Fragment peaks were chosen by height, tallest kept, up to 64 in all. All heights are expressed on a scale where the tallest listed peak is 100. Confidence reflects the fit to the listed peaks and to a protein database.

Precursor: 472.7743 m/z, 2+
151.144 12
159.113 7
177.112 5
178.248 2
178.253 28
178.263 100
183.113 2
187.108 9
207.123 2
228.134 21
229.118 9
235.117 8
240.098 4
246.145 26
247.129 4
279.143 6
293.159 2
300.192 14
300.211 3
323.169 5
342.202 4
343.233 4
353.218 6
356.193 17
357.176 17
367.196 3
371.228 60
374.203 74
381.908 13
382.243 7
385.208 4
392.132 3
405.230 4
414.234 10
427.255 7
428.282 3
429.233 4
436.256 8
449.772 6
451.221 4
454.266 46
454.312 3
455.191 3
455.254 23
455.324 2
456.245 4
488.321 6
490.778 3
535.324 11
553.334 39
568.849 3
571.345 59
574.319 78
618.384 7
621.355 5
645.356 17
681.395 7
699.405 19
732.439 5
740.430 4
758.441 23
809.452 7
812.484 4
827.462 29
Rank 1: SVLATVQQV
Confidence in the match: very high, 99%
Error: +0.2 ppm
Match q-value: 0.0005
Protein match: Laminin subunit gamma-3 (LAMC3, Q9Y6N6)
Organism: Homo sapiens
Residues the ladder does not order: S1-V2, T5-V6
Fragment matches:
mz,ion
246.145,y2
374.203,y3
574.319,y5
645.356,y6
758.441,y7
187.108,b2
300.192,b3
371.228,b4
571.345,b6
699.405,b7
827.462,b8
228.134,y2-H2O
229.118,y2-NH3
356.193,y3-H2O
357.176,y3-NH3
456.245,y4-NH3
740.430,y7-H2O
353.218,b4-H2O
454.266,b5-H2O
553.334,b6-H2O
681.395,b7-H2O
809.452,b8-H2O
159.113,a2
343.233,a4

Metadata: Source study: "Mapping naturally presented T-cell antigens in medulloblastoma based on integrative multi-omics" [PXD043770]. The origin of the sample is Homo sapiens. The sample: material: brain tumor tissue; clinical group: medulloblastoma; extract: HLA class I immunoprecipitation (W6/32). No enzymatic digestion preceded the measurement of these peptides. Setup: Orbitrap Fusion Lumos, CID.